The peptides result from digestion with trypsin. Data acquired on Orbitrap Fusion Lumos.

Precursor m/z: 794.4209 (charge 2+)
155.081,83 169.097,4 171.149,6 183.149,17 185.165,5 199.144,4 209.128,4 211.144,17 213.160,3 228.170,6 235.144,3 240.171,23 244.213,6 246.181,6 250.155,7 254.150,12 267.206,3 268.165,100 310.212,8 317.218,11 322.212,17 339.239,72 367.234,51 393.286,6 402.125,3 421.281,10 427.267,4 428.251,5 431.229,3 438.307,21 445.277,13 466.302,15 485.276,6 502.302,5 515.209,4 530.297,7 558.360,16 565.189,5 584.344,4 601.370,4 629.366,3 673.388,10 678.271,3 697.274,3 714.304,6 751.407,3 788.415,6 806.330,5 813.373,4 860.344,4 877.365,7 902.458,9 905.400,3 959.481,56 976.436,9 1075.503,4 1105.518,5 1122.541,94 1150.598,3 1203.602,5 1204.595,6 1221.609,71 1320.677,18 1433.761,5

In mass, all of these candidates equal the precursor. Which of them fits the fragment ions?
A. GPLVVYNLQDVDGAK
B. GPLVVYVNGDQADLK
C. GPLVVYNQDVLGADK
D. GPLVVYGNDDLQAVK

D - GPLVVYGNDDLQAVK. A count of matched b and y ions gives 10 for A, 10 for B, 10 for C and 17 for D.

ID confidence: 99%
Assignments: 155.081 is b2+; 171.149 is internal VV-CO; 183.149 is internal PL-CO; 185.165 is internal LV-CO; 199.144 is internal VV; 211.144 is internal PL; 213.160 is internal LV; 228.170 is y2-H2O+; 240.171 is a3+; 246.181 is y2+; 250.155 is b3-H2O+; 268.165 is b3+; 310.212 is internal PLV; 317.218 is y3+; 339.239 is a4+; 367.234 is b4+; 402.125 is internal GNDD; 427.267 is y4-H2O+; 428.251 is y4-NH3+; 438.307 is a5+; 445.277 is y4+; 466.302 is b5+; 558.360 is y5+; 601.370 is a6+; 629.366 is b6+; 673.388 is y6+; 788.415 is y7+; 902.458 is y8+; 959.481 is y9+; 1105.518 is y10-NH3+; 1122.541 is y10+; 1203.602 is y11-H2O+; 1204.595 is y11-H2O+ isotope; 1221.609 is y11+; 1320.677 is y12+; 1433.761 is y13+